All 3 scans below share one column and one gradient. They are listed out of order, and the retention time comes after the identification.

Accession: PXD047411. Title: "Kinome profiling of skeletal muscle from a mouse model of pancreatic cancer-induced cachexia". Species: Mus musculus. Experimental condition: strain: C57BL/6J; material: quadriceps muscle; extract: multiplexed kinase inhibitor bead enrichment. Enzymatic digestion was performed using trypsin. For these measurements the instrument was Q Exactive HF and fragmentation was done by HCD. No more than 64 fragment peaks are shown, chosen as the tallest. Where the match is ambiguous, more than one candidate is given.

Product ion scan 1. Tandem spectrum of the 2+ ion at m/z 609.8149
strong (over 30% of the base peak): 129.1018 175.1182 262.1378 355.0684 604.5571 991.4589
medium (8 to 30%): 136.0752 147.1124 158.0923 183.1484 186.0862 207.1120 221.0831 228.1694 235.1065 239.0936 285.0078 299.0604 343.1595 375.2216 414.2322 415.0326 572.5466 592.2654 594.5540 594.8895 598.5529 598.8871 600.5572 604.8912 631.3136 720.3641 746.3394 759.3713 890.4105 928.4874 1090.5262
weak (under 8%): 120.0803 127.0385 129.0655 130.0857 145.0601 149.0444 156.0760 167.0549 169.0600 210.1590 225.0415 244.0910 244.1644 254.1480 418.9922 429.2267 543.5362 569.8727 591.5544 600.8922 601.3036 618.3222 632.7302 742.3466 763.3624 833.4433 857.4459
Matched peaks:
175.12 y1
631.31 y5
759.37 y6
890.41 y7
991.46 y8
1090.53 y9
228.17 b2
158.09 y1-NH3
742.35 y6-NH3
210.16 b2-H2O
601.30 prec-NH3++
343.16 LND internal
ID: KVTMQNLNDR
Assignment confidence: 99%
Next best: nothing close
Retention time: 20.1 min

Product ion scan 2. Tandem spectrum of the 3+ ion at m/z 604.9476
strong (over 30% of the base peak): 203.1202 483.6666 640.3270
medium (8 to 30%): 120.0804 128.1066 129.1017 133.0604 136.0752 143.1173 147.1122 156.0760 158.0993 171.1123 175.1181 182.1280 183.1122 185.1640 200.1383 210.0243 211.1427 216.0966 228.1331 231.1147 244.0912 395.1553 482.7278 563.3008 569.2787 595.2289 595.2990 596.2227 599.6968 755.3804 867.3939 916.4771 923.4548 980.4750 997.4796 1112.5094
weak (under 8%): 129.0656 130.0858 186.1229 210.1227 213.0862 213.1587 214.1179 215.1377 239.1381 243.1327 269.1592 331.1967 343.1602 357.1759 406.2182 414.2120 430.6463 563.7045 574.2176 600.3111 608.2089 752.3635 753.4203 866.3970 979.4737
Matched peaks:
156.08 y1
269.16 y2
406.22 y3
569.28 y4
755.38 y6
997.48 y9
1112.51 y10
231.11 b2
979.47 y9-H2O
203.12 a2
244.09 GAD internal
343.16 VNE internal
414.21 YHI internal
136.08 imm. Y
ID: MVVNEGADGGQSVYHIH
Assignment confidence: 99%
Next best: nothing close
Retention time: 50.3 min

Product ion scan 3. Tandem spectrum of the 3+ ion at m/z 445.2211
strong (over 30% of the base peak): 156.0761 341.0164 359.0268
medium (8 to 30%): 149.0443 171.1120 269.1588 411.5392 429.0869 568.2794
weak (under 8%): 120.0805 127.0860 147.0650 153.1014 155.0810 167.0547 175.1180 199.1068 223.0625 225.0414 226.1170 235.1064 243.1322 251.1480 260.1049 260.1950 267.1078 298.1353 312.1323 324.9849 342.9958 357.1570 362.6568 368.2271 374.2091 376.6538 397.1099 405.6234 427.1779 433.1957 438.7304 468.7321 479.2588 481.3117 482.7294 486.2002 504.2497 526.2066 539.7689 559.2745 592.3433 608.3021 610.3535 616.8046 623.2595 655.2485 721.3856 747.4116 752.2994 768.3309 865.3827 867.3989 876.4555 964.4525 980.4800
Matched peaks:
156.08 y1
269.16 y2
368.23 y3
481.31 y4
610.35 y5
747.41 y6
374.21 y6++
876.46 y7
438.73 y7++
504.25 y8++
539.77 y9++
568.28 y10++
616.80 y11++
411.54 y11+++
199.11 b2
362.66 b7++
427.18 b8++
251.15 y2-H2O
592.34 y5-H2O
559.27 y10-H2O++
171.11 a2
226.12 PGA internal
260.10 GAM internal
357.16 PGAM internal
479.26 HELV internal
486.20 PGAME internal
623.26 PGAMEH internal
ID: TPGAMEHELVLH
Assignment confidence: 99%
Next best: nothing close
Retention time: 49.1 min